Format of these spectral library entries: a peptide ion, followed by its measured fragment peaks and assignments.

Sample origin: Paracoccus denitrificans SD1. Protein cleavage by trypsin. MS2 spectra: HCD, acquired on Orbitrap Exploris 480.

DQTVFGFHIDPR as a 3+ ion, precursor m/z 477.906
110.07: 9 (H immonium)
112.09: 2 (R-NH3 immonium)
120.08: 13 (F immonium)
129.07: 2
129.10: 2
133.06: 23
171.08: 2
173.13: 9 (int TV-CO)
175.12: 11 (y1)
181.06: 2
184.07: 2
199.18: 2
201.12: 3 (int TV)
209.06: 2
215.14: 2
226.08: 3 (b2-H2O)
227.07: 6 (b2-NH3)
239.10: 2
244.09: 12 (b2)
255.15: 3 (y2-NH3)
272.17: 100 (y2)
290.13: 3
296.10: 2
310.10: 2
322.14: 2
325.12: 2
326.12: 3
327.13: 3 (b3-H2O)
342.16: 2 (int GFH)
345.14: 2 (b3)
348.17: 2
366.18: 8 (int HID)
371.12: 1
381.18: 2
390.64: 2
461.23: 2
489.22: 2 (int FGFH)
494.75: 2 (y8++)
500.28: 2 (y4)
511.71: 3
512.21: 5
513.25: 2 (int FHID)
534.81: 2
562.31: 9
570.27: 6
600.00: 12
637.34: 2 (y5)
671.42: 2
689.34: 2
717.33: 16
729.39: 3
816.40: 4
841.43: 2 (y7)
917.45: 7
988.50: 2 (y8)
Chance of being right: 99%

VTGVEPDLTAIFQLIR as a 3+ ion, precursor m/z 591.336
122.26: 9
174.65: 9
175.12: 11 (y1)
201.12: 14 (b2)
215.99: 20
278.20: 10
288.20: 11 (y2)
357.53: 9
409.21: 16
447.73: 9
529.34: 13 (y4)
676.41: 100 (y5)
789.49: 42 (y6)
860.53: 41 (y7)
961.60: 14 (y8)
Chance of being right: 99%

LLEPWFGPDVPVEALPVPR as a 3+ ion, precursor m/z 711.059
155.08: 2 (int GP)
159.09: 4 (W immonium)
169.13: 24 (int VP-CO)
175.12: 4 (y1)
197.13: 17 (int VP)
199.18: 16 (a2)
200.14: 5
201.09: 3 (int EA)
213.09: 6 (int PD)
227.18: 16 (b2)
228.13: 3
234.65: 9 (y4++)
255.14: 11 (y2-NH3)
270.11: 8 (int GPD)
272.17: 14 (y2)
284.14: 11 (int PW)
312.16: 2 (int PDV)
326.17: 20 (int PVE)
341.18: 6
356.22: 6 (b3)
369.18: 3 (int GPDV)
395.17: 2
397.21: 12 (int PVEA)
417.18: 5 (int FGPD)
420.22: 3
431.21: 8 (int PWF)
451.27: 2 (y4-NH3)
468.29: 100 (y4)
488.24: 4
489.29: 14 (y9++)
510.29: 6 (int PVEAL)
516.24: 2
535.25: 2
544.29: 2
581.38: 16 (y5)
639.35: 4 (b5)
648.33: 4
652.41: 27 (y6)
654.31: 3
673.34: 2
682.30: 3
700.31: 12 (int PWFGPD)
758.42: 3
761.42: 4
763.44: 3 (y7-H2O)
771.38: 6
781.46: 43 (y7)
786.42: 13 (b6)
799.37: 10
832.45: 3
843.44: 6 (b7)
880.53: 16 (y8)
928.42: 4
933.50: 3
977.58: 44 (y9)
996.49: 2
1004.54: 4
1055.52: 7 (b9)
1124.54: 2
1126.59: 3 (a10)
1154.59: 22 (b10)
1195.57: 3
1345.75: 3 (y13)
1492.83: 3
Chance of being right: 99%